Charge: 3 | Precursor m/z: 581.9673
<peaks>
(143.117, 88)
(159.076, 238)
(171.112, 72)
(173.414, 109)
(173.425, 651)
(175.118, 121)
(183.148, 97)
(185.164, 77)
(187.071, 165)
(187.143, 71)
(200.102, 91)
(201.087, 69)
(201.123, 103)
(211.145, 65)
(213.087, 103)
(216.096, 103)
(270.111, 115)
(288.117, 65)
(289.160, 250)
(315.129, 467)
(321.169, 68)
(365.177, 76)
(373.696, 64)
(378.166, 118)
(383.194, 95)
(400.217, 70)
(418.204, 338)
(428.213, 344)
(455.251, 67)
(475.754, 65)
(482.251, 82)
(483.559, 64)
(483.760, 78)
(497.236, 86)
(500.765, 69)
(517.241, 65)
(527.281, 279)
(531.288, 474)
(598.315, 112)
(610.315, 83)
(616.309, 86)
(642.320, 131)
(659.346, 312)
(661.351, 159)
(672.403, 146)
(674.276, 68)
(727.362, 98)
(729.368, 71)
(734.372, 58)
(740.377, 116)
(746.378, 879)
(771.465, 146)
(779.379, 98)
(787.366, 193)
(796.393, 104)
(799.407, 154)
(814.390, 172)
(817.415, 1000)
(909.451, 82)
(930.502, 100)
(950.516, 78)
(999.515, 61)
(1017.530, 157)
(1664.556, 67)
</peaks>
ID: DAQLVAESIASQLENR (99%)
Modified residues: none; Molecular formula: C72H122N22O28; Calculated monoisotopic mass: 1742.8799 Da; Mass error: +0.1 ppm; Share of listed intensity explained: 65%; Bonds covered: 14 of 15; Protein: Small ribosomal subunit protein uS3 (rpsC, A0ABV1D8T0); Measured neutral mass: 1742.880 Da
Fragment assignments:
<peaks>
(143.117, 88) (internal-VA-28)
(159.076, 238) (a2)
(171.112, 72) (internal-VA)
(173.414, 109) (none)
(173.425, 651) (none)
(175.118, 121) (y1)
(183.148, 97) (none)
(185.164, 77) (none)
(187.071, 165) (b2)
(187.143, 71) (none)
(200.102, 91) (internal-AQ)
(201.087, 69) (internal-AE)
(201.123, 103) (internal-SI)
(211.145, 65) (none)
(213.087, 103) (none)
(216.096, 103) (internal-SQ)
(270.111, 115) (none)
(288.117, 65) (internal-AES)
(289.160, 250) (y2)
(315.129, 467) (b3)
(321.169, 68) (y5-18^2)
(365.177, 76) (y6-17^2)
(373.696, 64) (y6^2)
(378.166, 118) (none)
(383.194, 95) (none)
(400.217, 70) (a4)
(418.204, 338) (y3)
(428.213, 344) (b4)
(455.251, 67) (none)
(475.754, 65) (none)
(482.251, 82) (none)
(483.559, 64) (none)
(483.760, 78) (none)
(497.236, 86) (none)
(500.765, 69) (none)
(517.241, 65) (none)
(527.281, 279) (b5)
(531.288, 474) (y4)
(598.315, 112) (b6)
(610.315, 83) (none)
(616.309, 86) (none)
(642.320, 131) (y5-17)
(659.346, 312) (y5)
(661.351, 159) (none)
(672.403, 146) (none)
(674.276, 68) (none)
(727.362, 98) (b7)
(729.368, 71) (none)
(734.372, 58) (none)
(740.377, 116) (none)
(746.378, 879) (y6)
(771.465, 146) (none)
(779.379, 98) (none)
(787.366, 193) (none)
(796.393, 104) (none)
(799.407, 154) (y7-18)
(814.390, 172) (b8)
(817.415, 1000) (y7)
(909.451, 82) (none)
(930.502, 100) (y8)
(950.516, 78) (none)
(999.515, 61) (y9-18)
(1017.530, 157) (y9)
(1664.556, 67) (none)
</peaks>

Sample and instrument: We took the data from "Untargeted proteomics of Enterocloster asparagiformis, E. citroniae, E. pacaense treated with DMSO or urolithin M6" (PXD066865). The sample: material: cell lysate; treatment: vehicle (DMSO); time: 4 h. Protease used: trypsin. Source instrument: Orbitrap Fusion.